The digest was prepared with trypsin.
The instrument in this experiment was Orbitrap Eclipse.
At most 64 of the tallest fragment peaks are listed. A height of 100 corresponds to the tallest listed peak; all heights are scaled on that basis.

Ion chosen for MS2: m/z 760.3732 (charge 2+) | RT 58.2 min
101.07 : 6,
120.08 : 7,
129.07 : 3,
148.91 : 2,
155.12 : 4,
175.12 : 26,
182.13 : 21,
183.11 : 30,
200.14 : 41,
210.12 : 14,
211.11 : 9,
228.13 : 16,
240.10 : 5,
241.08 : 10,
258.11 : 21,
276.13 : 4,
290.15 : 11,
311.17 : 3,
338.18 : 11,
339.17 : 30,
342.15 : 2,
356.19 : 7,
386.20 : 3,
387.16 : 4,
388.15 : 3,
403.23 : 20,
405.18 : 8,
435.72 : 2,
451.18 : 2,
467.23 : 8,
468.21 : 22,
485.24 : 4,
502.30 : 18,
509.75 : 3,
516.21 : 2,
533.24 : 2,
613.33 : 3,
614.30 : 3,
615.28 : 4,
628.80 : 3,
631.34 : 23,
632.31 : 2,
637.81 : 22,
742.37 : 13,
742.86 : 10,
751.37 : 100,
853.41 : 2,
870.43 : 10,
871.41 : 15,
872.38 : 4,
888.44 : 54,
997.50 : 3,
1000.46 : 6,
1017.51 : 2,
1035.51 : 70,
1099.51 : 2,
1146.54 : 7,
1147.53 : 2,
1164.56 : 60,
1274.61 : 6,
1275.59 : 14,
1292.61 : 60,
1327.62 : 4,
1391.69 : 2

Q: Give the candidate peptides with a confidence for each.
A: {"QVQEFQEEVLDR": "99%"}

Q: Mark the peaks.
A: 175.12 y1+ | 290.15 y2+ | 403.23 y3+ | 502.30 y4+ | 631.34 y5+ | 888.44 y7+ | 1035.51 y8+ | 1164.56 y9+ | 1292.61 y10+ | 1391.69 y11+ | 228.13 b2+ | 356.19 b3+ | 485.24 b4+ | 632.31 b5+ | 386.20 y3-NH3+ | 613.33 y5-H2O+ | 870.43 y7-H2O+ | 871.41 y7-NH3+ | 435.72 y7-H2O++ | 1017.51 y8-H2O+ | 509.75 y8-NH3++ | 1146.54 y9-H2O+ | 1147.53 y9-NH3+ | 1274.61 y10-H2O+ | 1275.59 y10-NH3+ | 637.81 y10-H2O++ | 210.12 b2-H2O+ | 211.11 b2-NH3+ | 338.18 b3-H2O+ | 339.17 b3-NH3+ | 467.23 b4-H2O+ | 468.21 b4-NH3+ | 614.30 b5-H2O+ | 615.28 b5-NH3+ | 872.38 b7-NH3+ | 1099.51 b9-H2O+ | 1327.62 b11-H2O+ | 101.07 a1+ | 200.14 a2+ | 751.37 precursor-H2O++ | 240.10 QE-H2O internal | 258.11 QE internal | 276.13 FQ internal | 387.16 QEF-H2O internal | 405.18 QEF internal | 533.24 QEFQ internal | 120.08 imm(F)

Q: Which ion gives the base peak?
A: You are looking at precursor-H2O++ at m/z 751.37, which corresponds to the whole peptide after loss of water.

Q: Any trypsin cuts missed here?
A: No missed cleavages.